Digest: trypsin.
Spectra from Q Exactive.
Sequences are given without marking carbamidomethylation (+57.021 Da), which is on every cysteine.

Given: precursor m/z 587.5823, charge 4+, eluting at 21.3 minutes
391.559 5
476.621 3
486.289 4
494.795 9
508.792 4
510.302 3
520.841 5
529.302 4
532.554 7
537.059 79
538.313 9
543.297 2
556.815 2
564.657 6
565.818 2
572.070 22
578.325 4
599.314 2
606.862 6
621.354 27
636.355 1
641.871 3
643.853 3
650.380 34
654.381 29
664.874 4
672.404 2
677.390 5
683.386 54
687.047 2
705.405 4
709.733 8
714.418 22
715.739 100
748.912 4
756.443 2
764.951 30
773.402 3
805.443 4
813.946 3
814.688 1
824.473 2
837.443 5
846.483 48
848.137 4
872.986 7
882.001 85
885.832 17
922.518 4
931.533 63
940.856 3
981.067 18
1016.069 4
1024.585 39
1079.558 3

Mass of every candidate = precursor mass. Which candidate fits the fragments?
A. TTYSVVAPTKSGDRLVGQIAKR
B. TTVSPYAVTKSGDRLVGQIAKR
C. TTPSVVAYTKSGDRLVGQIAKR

C: TTPSVVAYTKSGDRLVGQIAKR.

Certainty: 99%
Assigned peaks: {"y(13)^3": 476.62, "y(14)^3": 510.30, "y(9)^2": 520.84, "y(20)^4": 537.06, "y(15)^3": 564.66, "y(11)^2": 606.86, "y(17)^3": 621.35, "y(12)-NH3^2": 641.87, "y(12)^2": 650.38, "y(18)^3": 654.38, "y(19)^3": 683.39, "y(13)^2": 714.42, "y(20)^3": 715.74, "y(14)-NH3^2": 756.44, "y(14)^2": 764.95, "y(15)^2": 846.48, "y(16)-H2O^2": 872.99, "y(16)^2": 882.00, "y(17)-H2O^2": 922.52, "y(17)^2": 931.53, "y(18)^2": 981.07, "y(19)-NH3^2": 1016.07, "y(19)^2": 1024.59}